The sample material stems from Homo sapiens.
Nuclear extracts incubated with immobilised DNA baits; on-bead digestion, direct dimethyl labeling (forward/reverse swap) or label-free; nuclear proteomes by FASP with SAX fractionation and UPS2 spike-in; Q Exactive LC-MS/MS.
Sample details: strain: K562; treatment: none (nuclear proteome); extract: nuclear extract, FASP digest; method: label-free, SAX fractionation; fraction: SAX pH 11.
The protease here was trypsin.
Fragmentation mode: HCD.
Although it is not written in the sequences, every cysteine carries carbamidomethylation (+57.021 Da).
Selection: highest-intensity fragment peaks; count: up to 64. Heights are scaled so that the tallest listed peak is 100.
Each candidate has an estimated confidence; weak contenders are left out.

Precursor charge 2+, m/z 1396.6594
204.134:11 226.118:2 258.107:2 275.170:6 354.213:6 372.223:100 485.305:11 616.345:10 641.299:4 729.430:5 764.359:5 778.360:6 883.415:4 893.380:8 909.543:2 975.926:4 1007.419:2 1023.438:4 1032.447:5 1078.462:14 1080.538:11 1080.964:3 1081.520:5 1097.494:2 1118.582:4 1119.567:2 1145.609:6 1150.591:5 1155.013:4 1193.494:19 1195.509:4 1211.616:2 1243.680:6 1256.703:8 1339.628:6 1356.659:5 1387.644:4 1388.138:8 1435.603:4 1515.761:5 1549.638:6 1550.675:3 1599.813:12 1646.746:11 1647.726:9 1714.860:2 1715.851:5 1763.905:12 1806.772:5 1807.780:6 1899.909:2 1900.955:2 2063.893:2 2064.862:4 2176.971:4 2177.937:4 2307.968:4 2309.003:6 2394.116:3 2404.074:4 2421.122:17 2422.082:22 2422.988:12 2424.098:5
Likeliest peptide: GGPPGQFHDNAN[+0.9840]GGQNGTVQEIMIPAGK (confident, 99%)
Mods: deamidation on N12
Elemental formula: C118H182N36O41S
Calculated monoisotopic mass: 2791.2984 Da
Taxon: Homo sapiens
Neutral mass: 2791.304 Da
Fragment matches:
mz,ion
204.134,y2
226.118,int(PAG)
258.107,int(QE)
275.170,y3
354.213,y4-H2O
372.223,y4
485.305,y5
616.345,y6
641.299,b7
729.430,y7
778.360,b8
893.380,b9
1007.419,b10
1023.438,b21-H2O²⁺
1032.447,b21²⁺
1078.462,b11
1193.494,b12
1243.680,y12
1339.628,y26²⁺
1387.644,prec-H2O²⁺
1388.138,prec-NH3²⁺
1435.603,b15
1549.638,b16
1599.813,y16
1714.860,y17
1806.772,b19
1807.780,b19 isotope
1899.909,y19
2063.893,b21
2176.971,b22
2307.968,b23
2404.074,b24-NH3
2421.122,b24